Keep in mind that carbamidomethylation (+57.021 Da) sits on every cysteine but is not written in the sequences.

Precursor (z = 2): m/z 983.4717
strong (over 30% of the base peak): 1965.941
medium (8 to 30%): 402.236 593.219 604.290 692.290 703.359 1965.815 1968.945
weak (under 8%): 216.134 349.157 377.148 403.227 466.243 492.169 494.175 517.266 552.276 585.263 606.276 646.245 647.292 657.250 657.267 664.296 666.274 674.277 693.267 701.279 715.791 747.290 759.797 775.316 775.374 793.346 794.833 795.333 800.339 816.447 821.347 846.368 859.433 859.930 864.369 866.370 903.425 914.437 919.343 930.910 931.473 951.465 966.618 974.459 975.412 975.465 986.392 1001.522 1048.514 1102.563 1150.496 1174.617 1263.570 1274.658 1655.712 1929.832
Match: TM[+15.9949]QDTVTATGQIVSDPASK
Estimated probability: 0.99
Calculated mass: 1964.9361 Da; Precursor error: -3.7 ppm; Backbone bonds with an ion: 13 of 18; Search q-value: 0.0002; Protein match: Outer membrane autotransporter barrel domain protein (Amuc_0687, B2UPY9); Order taken from the database: T1-M2, G10-Q11, P16-K19
What each peak is: 402.24 y_4; 517.27 y_5; 604.29 y_6; 703.36 y_7; 816.45 y_8; 1001.52 y_10; 1102.56 y_11; 1274.66 y_13; 859.43 y_17(2+); 377.15 b_3; 492.17 b_4; 593.22 b_5; 692.29 b_6; 793.35 b_7; 864.37 b_8; 1150.50 b_11; 1263.57 b_12; 216.13 y_2-H2O; 674.28 b_6-H2O; 775.32 b_7-H2O; 846.37 b_8-H2O; 349.16 a_3; 664.30 a_6; 974.46 prec-H2O(2+); 1965.94 prec; 859.93 y_17(2+) isotope

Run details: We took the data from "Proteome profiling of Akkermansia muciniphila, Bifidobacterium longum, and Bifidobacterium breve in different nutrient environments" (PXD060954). Sample from Akkermansia muciniphila ATCC BAA-835. Experimental condition: strain: ATCC BAA-835; treatment: monoculture; medium: BHI base medium; material: cell pellet; time: 24 h. Enzymatic digestion was performed using trypsin. Mass spectrometer: timsTOF Pro.